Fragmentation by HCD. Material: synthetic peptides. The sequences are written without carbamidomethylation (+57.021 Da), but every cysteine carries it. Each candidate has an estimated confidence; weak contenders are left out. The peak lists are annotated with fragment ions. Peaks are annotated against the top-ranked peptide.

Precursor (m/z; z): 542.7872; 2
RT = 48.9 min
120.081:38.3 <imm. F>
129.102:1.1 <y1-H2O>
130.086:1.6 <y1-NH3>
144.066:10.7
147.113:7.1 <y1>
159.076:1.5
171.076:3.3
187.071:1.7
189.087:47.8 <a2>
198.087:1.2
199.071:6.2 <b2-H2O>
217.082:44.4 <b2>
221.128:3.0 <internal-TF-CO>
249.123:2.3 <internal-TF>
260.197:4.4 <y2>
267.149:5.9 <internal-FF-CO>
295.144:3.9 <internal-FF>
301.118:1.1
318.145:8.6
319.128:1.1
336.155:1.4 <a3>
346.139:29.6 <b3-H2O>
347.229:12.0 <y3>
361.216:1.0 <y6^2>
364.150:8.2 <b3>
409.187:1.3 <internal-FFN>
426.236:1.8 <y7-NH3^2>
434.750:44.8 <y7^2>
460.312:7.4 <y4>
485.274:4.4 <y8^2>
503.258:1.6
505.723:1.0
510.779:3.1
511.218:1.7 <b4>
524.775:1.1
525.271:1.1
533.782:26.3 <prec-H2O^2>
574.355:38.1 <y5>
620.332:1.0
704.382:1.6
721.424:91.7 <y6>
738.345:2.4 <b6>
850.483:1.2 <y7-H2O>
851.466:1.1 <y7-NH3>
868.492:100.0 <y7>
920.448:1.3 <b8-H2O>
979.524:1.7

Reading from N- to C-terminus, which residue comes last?
Lysine, K.

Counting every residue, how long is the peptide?
Its length is 9 residues.

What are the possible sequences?
DTFFNLSLK
Probability: 99%